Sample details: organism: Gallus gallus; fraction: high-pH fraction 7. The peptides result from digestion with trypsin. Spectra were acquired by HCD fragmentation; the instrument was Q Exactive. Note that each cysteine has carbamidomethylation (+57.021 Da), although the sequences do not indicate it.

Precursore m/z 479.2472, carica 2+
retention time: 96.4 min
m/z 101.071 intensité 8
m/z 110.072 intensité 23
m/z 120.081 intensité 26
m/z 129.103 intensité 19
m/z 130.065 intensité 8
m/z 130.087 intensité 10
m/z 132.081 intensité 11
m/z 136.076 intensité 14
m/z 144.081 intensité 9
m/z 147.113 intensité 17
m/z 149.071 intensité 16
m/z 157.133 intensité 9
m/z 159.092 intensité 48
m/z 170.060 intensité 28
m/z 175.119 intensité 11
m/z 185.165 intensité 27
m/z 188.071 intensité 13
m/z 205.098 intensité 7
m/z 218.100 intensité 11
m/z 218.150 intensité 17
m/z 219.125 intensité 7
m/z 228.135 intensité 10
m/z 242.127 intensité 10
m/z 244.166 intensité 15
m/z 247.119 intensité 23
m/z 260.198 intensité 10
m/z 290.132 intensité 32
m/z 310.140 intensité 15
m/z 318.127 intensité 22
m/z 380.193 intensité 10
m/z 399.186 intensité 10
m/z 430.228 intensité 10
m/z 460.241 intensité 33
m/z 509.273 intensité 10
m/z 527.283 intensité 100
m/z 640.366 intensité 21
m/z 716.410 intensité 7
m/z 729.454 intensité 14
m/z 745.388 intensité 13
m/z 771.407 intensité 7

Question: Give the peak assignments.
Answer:
- 147.113: y1
- 218.150: y2
- 430.228: y4
- 527.283: y5
- 640.366: y6
- 771.407: y7
- 318.127: b2
- 129.103: y1-H2O
- 130.087: y1-NH3
- 509.273: y5-H2O
- 290.132: a2
- 310.140: int PPD
- 159.092: immonium W

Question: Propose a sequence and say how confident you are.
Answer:
1) WMIPPDAK | 99%